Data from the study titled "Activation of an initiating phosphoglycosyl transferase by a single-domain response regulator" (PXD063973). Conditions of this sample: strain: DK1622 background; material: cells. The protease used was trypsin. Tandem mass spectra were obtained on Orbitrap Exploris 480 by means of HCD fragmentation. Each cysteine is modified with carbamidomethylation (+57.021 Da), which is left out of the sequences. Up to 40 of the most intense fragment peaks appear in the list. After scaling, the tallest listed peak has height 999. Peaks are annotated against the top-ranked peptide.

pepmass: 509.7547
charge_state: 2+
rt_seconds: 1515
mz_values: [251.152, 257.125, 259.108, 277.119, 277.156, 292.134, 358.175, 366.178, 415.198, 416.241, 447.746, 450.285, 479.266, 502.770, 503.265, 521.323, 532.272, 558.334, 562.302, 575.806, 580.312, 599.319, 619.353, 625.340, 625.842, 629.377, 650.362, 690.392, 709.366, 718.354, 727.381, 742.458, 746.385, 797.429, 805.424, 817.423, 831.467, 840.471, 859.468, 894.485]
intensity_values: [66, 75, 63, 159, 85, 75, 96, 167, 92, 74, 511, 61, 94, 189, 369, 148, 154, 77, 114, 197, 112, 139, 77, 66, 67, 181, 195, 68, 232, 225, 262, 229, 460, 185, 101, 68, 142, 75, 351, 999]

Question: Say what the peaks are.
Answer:
292.134  y(2) +IC
366.178  b(3) +VEH
479.266  b(4) +L
580.312  b(5) +T
727.381  b(6) +F
840.471  b(7) +I
562.302  b(5)-H2O
709.366  b(6)-H2O

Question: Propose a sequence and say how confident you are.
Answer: VEHLTFIC 0.98